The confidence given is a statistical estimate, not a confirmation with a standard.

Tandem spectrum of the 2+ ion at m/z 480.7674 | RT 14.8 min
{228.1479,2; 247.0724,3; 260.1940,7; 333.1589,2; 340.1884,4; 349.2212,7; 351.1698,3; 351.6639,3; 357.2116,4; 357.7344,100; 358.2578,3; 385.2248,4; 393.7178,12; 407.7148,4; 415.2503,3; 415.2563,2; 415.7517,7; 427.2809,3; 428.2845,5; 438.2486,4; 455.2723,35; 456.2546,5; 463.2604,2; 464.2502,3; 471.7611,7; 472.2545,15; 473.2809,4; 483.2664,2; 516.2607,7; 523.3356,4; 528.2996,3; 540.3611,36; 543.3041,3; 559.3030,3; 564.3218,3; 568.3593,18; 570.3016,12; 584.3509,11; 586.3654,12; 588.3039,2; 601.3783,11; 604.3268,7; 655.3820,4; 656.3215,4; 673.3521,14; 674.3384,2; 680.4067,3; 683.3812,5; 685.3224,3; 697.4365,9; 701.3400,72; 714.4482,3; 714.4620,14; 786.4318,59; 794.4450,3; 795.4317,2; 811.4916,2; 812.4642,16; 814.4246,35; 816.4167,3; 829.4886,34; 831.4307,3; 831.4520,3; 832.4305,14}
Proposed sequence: MDLRANLK
Confidence: 99%
Mods: none
Precursor mass error: -2.1 ppm
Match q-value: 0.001
Precursor neutral mass: 959.520 Da
What each peak is:
{228.1479,2 (?); 247.0724,3 (b2); 260.1940,7 (y2); 333.1589,2 (?); 340.1884,4 (?); 349.2212,7 (y6-NH3²⁺); 351.1698,3 (b6²⁺); 351.6639,3 (?); 357.2116,4 (y3-NH3); 357.7344,100 (y6²⁺); 358.2578,3 (?); 385.2248,4 (?); 393.7178,12 (?); 407.7148,4 (b7²⁺); 415.2503,3 (y7²⁺); 415.2563,2 (?); 415.7517,7 (?); 427.2809,3 (?); 428.2845,5 (?); 438.2486,4 (?); 455.2723,35 (internal-LRAN); 456.2546,5 (internal-DLRA); 463.2604,2 (?); 464.2502,3 (?); 471.7611,7 (parent-H2O²⁺); 472.2545,15 (parent-NH3²⁺); 473.2809,4 (?); 483.2664,2 (?); 516.2607,7 (b4); 523.3356,4 (?); 528.2996,3 (?); 540.3611,36 (?); 543.3041,3 (?); 559.3030,3 (?); 564.3218,3 (?); 568.3593,18 (?); 570.3016,12 (?); 584.3509,11 (y5-NH3); 586.3654,12 (?); 588.3039,2 (?); 601.3783,11 (y5); 604.3268,7 (?); 655.3820,4 (?); 656.3215,4 (?); 673.3521,14 (?); 674.3384,2 (?); 680.4067,3 (?); 683.3812,5 (?); 685.3224,3 (?); 697.4365,9 (y6-NH3); 701.3400,72 (b6); 714.4482,3 (?); 714.4620,14 (y6); 786.4318,59 (a7); 794.4450,3 (?); 795.4317,2 (?); 811.4916,2 (?); 812.4642,16 (y7-NH3); 814.4246,35 (b7); 816.4167,3 (?); 829.4886,34 (y7); 831.4307,3 (?); 831.4520,3 (?); 832.4305,14 (?)}

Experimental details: Biological source: Mus musculus. Sample details: material: muscle; extract: endogenous peptide extract. Measurement was carried out with no protease digestion. Measurements were performed with timsTOF HT as the instrument.